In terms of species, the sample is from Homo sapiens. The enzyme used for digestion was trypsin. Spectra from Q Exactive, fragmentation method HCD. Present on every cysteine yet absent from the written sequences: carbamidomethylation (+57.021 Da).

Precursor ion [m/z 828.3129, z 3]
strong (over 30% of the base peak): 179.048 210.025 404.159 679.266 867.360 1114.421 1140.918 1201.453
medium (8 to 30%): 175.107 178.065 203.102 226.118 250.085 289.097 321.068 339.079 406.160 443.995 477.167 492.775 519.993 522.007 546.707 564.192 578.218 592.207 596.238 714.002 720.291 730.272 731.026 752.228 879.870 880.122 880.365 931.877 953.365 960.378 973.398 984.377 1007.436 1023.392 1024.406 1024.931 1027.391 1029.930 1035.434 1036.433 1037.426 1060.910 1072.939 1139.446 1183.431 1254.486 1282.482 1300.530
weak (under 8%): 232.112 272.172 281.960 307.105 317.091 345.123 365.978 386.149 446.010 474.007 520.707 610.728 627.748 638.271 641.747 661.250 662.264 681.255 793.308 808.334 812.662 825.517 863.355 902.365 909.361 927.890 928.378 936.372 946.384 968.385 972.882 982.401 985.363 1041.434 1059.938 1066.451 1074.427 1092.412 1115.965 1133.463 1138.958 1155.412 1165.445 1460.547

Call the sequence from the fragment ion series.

The uncharged mass of the precursor at m/z 828.3129 (3+) is 2481.917 Da.

y fragments, read from the C-terminus, starting with one water and one proton (19.018):
y1 179.048: +160.030 = C(+57.02)
y2 339.079: +160.031 = C(+57.02)
y4 564.192: +225.113 = a gap that could be P + Q
y5 720.291: +156.099 = R
y6 867.360: +147.069 = F
y7 1027.391: +160.031 = C(+57.02)
y8 1114.421: +87.030 = S
y9 1201.453: +87.032 = S
y10 1300.530: +99.077 = V
y11 1460.547: +160.017 = C(+57.02)
Between the last y ion and the whole peptide (MH+): 1022.38 = unidentified residues

The b series is read from the N-terminus and starts from a proton (1.007):
b2 203.102: +202.095 = a gap that could be A + M, or T + T
b 679.266: +476.164 = unidentified residues
b 863.355: +184.089 = a gap that could be P + S
b 1023.392: +160.037 = C(+57.02)
b 1282.482: +259.090 = a gap that could be C(+57.02) + V, or M + Q

That gives [202.095 Da][476.164 Da][184.089 Da]CCVSSCFR[225.113 Da]CC; these steps do not settle the rest.

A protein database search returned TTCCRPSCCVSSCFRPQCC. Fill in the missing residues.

The gap of 202.095 is TT, calculated 202.095.
The gap of 476.164 is C(+57.02)C(+57.02)R, calculated 476.162.
The gap of 184.089 is PS, calculated 184.085.
The gap of 225.113 is PQ, calculated 225.111.
Whole peptide: calculated 2481.920 Da, measured 2481.917.

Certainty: very strong, 99%
Matched peaks: {"a2": 175.107, "y1": 179.048, "b2": 203.102, "int. PQ": 226.118, "int. QC": 289.097, "y2-18": 321.068, "y2": 339.079, "b3-18": 345.123, "int. PQC": 386.149, "int. CCR": 477.167, "y4": 564.192, "int. TCCR": 578.218, "b9(2+)": 592.207, "b10(2+)": 641.747, "b5-18": 661.250, "b5": 679.266, "y5": 720.291, "b7": 863.355, "y6": 867.360, "b15(2+)": 960.378, "b8": 1023.392, "y7": 1027.391, "y16(2+)": 1060.910, "b17(2+)": 1072.939, "y8": 1114.421, "y17(2+)": 1140.918, "y9": 1201.453, "a10": 1254.486, "b10": 1282.482, "y10": 1300.530, "y11": 1460.547}